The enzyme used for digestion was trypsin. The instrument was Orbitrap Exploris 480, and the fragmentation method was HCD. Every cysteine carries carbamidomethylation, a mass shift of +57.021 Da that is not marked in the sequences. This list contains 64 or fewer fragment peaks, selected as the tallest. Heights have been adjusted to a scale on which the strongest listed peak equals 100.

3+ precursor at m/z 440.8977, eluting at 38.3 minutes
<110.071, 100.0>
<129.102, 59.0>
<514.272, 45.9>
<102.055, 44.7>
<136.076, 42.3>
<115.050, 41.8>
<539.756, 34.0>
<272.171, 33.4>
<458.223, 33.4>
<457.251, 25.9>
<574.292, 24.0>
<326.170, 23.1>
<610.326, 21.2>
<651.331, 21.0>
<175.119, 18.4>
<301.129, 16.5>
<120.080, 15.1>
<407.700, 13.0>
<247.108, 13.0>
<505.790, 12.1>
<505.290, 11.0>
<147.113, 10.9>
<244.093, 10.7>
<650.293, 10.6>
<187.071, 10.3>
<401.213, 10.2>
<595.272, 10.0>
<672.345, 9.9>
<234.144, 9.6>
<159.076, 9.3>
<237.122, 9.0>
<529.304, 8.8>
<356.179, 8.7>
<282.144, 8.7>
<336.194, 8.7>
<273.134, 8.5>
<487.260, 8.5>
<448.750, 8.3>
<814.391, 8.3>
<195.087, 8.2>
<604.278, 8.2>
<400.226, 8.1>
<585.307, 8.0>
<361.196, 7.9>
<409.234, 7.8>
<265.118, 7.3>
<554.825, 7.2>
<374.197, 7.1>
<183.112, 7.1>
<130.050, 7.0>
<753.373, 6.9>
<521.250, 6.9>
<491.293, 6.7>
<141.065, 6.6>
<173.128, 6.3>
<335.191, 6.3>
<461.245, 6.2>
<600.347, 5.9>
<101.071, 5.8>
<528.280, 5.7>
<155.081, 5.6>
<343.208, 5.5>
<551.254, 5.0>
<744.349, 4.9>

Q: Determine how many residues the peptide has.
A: The peptide is 12 residues long.

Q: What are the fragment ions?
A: y1 175.119; y4 400.226; y5 487.260; y6 574.292; y7^2+ 356.179; y9^2+ 461.245; b2 301.129; b5 610.326; b6^2+ 374.197; a2 273.134; imm. H 110.071; imm. Y 136.076

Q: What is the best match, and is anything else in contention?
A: HYVPLHSSPAGR
Assignment confidence: secure, 99%

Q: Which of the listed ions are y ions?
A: y1, y4, y5, y6, y7 and y9.

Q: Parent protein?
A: Lipopolysaccharide biosynthesis protein (RL0794, Q1ML66, Rhizobium johnstonii), residues 311 to 322 (shared; other genes: 1).